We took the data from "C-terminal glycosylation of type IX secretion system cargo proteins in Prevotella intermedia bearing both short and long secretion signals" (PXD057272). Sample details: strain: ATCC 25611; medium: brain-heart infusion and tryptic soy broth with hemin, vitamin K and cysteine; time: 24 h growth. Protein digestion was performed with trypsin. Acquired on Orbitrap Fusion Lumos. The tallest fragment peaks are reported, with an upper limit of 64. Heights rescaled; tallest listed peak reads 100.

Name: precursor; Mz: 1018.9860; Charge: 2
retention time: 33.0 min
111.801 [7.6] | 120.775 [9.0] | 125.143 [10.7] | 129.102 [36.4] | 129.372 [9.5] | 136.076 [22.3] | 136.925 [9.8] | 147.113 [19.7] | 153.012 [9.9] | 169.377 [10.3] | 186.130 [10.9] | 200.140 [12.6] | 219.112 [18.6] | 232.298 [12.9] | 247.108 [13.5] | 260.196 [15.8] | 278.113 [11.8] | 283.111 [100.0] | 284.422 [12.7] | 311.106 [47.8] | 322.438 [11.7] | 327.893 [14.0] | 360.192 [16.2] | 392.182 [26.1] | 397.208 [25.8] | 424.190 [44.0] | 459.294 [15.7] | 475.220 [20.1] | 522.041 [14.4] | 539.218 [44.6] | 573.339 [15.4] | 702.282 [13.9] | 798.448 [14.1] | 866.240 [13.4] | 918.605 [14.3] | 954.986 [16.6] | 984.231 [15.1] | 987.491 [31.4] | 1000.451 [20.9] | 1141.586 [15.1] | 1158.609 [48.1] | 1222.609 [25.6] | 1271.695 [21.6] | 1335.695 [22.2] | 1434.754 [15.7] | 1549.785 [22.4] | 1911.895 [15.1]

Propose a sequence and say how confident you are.
M[Oxidation]YIDYLGTDKM[Oxidation]TNAQIK (confidence 99%)

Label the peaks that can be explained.
a2 (283.111), y11-CH4SO (1158.609), b2 (311.106), b4 (539.218), b3 (424.190), y1-H2O (129.102), int. YID (392.182), y11 (1222.609), y14-CH4SO (1549.785), Imm-Y (136.076), y12 (1335.695), y12-CH4SO (1271.695), b4-CH4SO (475.220), y1 (147.113), b3-CH4SO (360.192), y2 (260.196), y4 (459.294), y13-CH4SO (1434.754), y5 (573.339), b5 (702.282), b2-CH4SO (247.108)

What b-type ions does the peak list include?
b2, b3, b4 and b5.

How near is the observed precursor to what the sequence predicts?
The theoretical value, m/z 1018.9870, yields a relative error of -1.0 ppm.

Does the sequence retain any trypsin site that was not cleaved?
1; cleavage was missed after K10.